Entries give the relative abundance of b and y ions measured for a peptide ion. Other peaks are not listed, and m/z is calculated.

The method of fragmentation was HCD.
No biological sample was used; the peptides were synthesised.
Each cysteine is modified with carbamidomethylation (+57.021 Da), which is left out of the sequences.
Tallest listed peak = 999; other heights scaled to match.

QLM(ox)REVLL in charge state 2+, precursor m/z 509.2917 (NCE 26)
mz[132.102]=380 "y1" / mz[242.150]=90 "b2" / mz[245.186]=689 "y2" / mz[337.668]=130 "b5++" / mz[387.202]=649 "b6++" /
mz[443.744]=350 "b7++" / mz[445.262]=20 "y7++" / mz[545.286]=10 "b4" / mz[629.398]=70 "y5" / mz[674.329]=140 "b5" /
mz[773.397]=999 "b6" / mz[776.433]=290 "y6" / mz[886.482]=340 "b7" / mz[889.518]=60 "y7"

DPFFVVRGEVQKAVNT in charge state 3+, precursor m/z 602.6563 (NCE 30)
mz[213.087]=330 "b2" / mz[360.155]=310 "b3" / mz[404.214]=20 "y4" / mz[431.235]=20 "b7++" / mz[507.224]=70 "b4" /
mz[524.267]=20 "b9++" / mz[532.309]=70 "y5" / mz[551.304]=50 "y10++" / mz[600.838]=250 "y11++" / mz[606.292]=20 "b5" /
mz[650.373]=709 "y12++" / mz[660.367]=40 "y6" / mz[723.907]=999 "y13++" / mz[759.436]=30 "y7" / mz[797.441]=599 "y14++" /
mz[845.967]=20 "y15++" / mz[945.500]=20 "y9" / mz[1274.653]=10 "b11"

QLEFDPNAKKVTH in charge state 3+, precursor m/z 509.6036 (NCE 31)
mz[129.066]=30 "y2++" / mz[156.077]=320 "y1" / mz[242.150]=40 "b2" / mz[257.124]=60 "y2" / mz[342.214]=20 "y6++" /
mz[356.193]=20 "y3" / mz[371.193]=20 "b3" / mz[399.235]=40 "y7++" / mz[447.761]=999 "y8++" / mz[484.288]=50 "y4" /
mz[505.275]=180 "y9++" / mz[578.809]=180 "y10++" / mz[612.383]=40 "y5" / mz[643.330]=190 "y11++" / mz[683.420]=50 "y6" /
mz[686.367]=20 "b12++" / mz[699.872]=30 "y12++" / mz[797.463]=20 "y7" / mz[894.516]=40 "y8" / mz[1009.543]=10 "y9"

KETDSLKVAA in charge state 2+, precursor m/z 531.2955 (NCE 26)
mz[161.092]=350 "y2" / mz[258.145]=80 "b2" / mz[260.160]=190 "y3" / mz[359.193]=60 "b3" / mz[388.255]=110 "y4" /
mz[401.719]=80 "b7++" / mz[451.253]=949 "b8++" / mz[474.219]=170 "b4" / mz[486.772]=999 "b9++" / mz[588.372]=140 "y6" /
mz[674.336]=480 "b6" / mz[703.398]=80 "y7" / mz[802.430]=679 "b7" / mz[804.446]=470 "y8" / mz[901.499]=250 "b8" /
mz[933.489]=410 "y9"

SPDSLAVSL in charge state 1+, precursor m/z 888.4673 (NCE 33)
mz[185.092]=80 "b2" / mz[219.134]=90 "y2" / mz[300.119]=579 "b3" / mz[318.202]=20 "y3" / mz[387.151]=470 "b4" /
mz[500.235]=440 "b5" / mz[571.272]=999 "b6" / mz[670.341]=250 "b7" / mz[757.373]=50 "b8"

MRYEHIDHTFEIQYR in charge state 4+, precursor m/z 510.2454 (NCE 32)
mz[175.119]=200 "y1" / mz[233.624]=20 "y3++" / mz[288.149]=40 "b2" / mz[290.166]=50 "y4++" / mz[338.182]=420 "y2" /
mz[359.160]=190 "b5++" / mz[361.499]=130 "b8+++" / mz[395.182]=180 "b9+++" / mz[415.703]=20 "b6++" / mz[428.222]=10 "y6++" /
mz[444.205]=50 "b10+++" / mz[451.212]=30 "b3" / mz[466.241]=999 "y3" / mz[473.216]=190 "b7++" / mz[487.219]=230 "b11+++" /
mz[541.745]=629 "b8++" / mz[547.275]=40 "y8++" / mz[579.325]=749 "y4" / mz[580.255]=160 "b4" / mz[584.278]=150 "y13+++" /
mz[592.269]=400 "b9++" / mz[604.788]=20 "y9++" / mz[636.311]=20 "y14+++" / mz[661.330]=60 "y10++" / mz[665.803]=120 "b10++" /
mz[708.367]=759 "y5" / mz[717.314]=170 "b5" / mz[729.860]=20 "y11++" / mz[730.325]=430 "b11++" / mz[786.867]=30 "b12++" /
mz[830.398]=120 "b6" / mz[855.436]=170 "y6" / mz[945.425]=250 "b7" / mz[956.484]=40 "y7" / mz[1082.484]=10 "b8"

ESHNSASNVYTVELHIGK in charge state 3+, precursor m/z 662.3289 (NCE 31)
mz[147.113]=193 "y1" / mz[204.134]=253 "y2" / mz[217.082]=36 "b2" / mz[317.218]=217 "y3" / mz[354.141]=72 "b3" /
mz[398.240]=96 "y7++" / mz[414.168]=180 "b8++" / mz[448.764]=108 "y8++" / mz[454.277]=373 "y4" / mz[463.702]=229 "b9++" /
mz[468.184]=132 "b4" / mz[530.295]=253 "y9++" / mz[555.216]=96 "b5" / mz[567.361]=277 "y5" / mz[626.253]=217 "b6" /
mz[696.404]=505 "y6" / mz[713.285]=132 "b7" / mz[795.472]=518 "y7" / mz[827.328]=759 "b8" / mz[896.520]=999 "y8" /
mz[919.937]=349 "b17++" / mz[926.396]=626 "b9" / mz[1059.583]=505 "y9" / mz[1089.460]=48 "b10"

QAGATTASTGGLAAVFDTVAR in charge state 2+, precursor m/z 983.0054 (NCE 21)
mz[175.119]=210 "y1" / mz[200.103]=90 "b2" / mz[246.156]=290 "y2" / mz[328.162]=280 "b4" / mz[345.224]=110 "y3" /
mz[429.209]=260 "b5" / mz[446.272]=290 "y4" / mz[530.257]=190 "b6" / mz[561.299]=310 "y5" / mz[601.294]=400 "b7" /
mz[688.326]=180 "b8" / mz[708.367]=969 "y6" / mz[789.374]=250 "b9" / mz[807.436]=649 "y7" / mz[819.428]=80 "y17++" /
mz[846.395]=150 "b10" / mz[878.473]=929 "y8" / mz[883.458]=270 "y19++" / mz[903.417]=110 "b11" / mz[949.510]=929 "y9" /
mz[1016.501]=370 "b12" / mz[1062.594]=180 "y10" / mz[1087.538]=250 "b13" / mz[1119.616]=430 "y11" / mz[1158.575]=210 "b14" /
mz[1176.637]=929 "y12" / mz[1257.643]=280 "b15" / mz[1277.685]=490 "y13" / mz[1364.717]=999 "y14" / mz[1404.712]=100 "b16" /
mz[1435.754]=539 "y15" / mz[1536.802]=240 "y16" / mz[1637.849]=250 "y17"

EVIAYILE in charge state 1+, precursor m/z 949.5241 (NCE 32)
mz[229.118]=410 "b2" / mz[261.145]=220 "y2" / mz[342.202]=659 "b3" / mz[413.239]=999 "b4" / mz[576.303]=659 "b5" /
mz[689.387]=130 "b6"

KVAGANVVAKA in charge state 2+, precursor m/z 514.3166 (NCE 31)
mz[218.150]=340 "y2" / mz[228.171]=132 "b2" / mz[289.187]=245 "y3" / mz[299.208]=75 "b3" / mz[320.692]=38 "b7++" /
mz[370.227]=19 "b8++" / mz[388.255]=75 "y4" / mz[427.266]=19 "b5" / mz[487.324]=19 "y5" / mz[541.309]=94 "b6" /
mz[601.367]=38 "y6" / mz[640.378]=321 "b7" / mz[672.404]=38 "y7" / mz[729.425]=207 "y8" / mz[739.446]=321 "b8" /
mz[800.462]=999 "y9" / mz[810.483]=434 "b9" / mz[899.531]=377 "y10"

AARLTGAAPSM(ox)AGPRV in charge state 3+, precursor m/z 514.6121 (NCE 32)
mz[285.672]=10 "b6++" / mz[299.183]=30 "b3" / mz[321.190]=60 "b7++" / mz[323.671]=30 "y6++" / mz[356.709]=40 "b8++" /
mz[367.187]=30 "y7++" / mz[371.240]=80 "y3" / mz[405.235]=20 "b9++" / mz[415.713]=819 "y8++" / mz[428.262]=270 "y4" /
mz[448.751]=10 "b10++" / mz[451.232]=60 "y9++" / mz[499.299]=360 "y5" / mz[570.336]=130 "b6" / mz[641.373]=589 "b7" /
mz[646.334]=160 "y6" / mz[712.410]=999 "b8" / mz[733.366]=290 "y7" / mz[830.419]=230 "y8" / mz[896.495]=30 "b10" /
mz[901.456]=10 "y9"

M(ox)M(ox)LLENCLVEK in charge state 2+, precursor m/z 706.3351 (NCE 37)
mz[147.113]=260 "y1" / mz[276.155]=350 "y2" / mz[295.078]=999 "b2" / mz[375.224]=320 "y3" / mz[408.162]=390 "b3" /
mz[488.308]=170 "y4" / mz[521.246]=110 "b4" / mz[648.339]=150 "y5" / mz[650.289]=60 "b5" / mz[762.381]=220 "y6" /
mz[764.332]=40 "b6" / mz[891.424]=280 "y7" / mz[924.362]=40 "b7" / mz[1004.508]=280 "y8" / mz[1117.592]=150 "y9"

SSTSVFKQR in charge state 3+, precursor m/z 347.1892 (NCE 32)
mz[175.071]=80 "b2" / mz[175.119]=320 "y1" / mz[289.674]=130 "y4++" / mz[303.178]=240 "y2" / mz[339.208]=50 "y5++" /
mz[382.724]=130 "y6++" / mz[431.272]=390 "y3" / mz[433.248]=60 "y7++" / mz[476.764]=20 "y8++" / mz[578.341]=999 "y4" /
mz[677.409]=300 "y5" / mz[764.441]=390 "y6"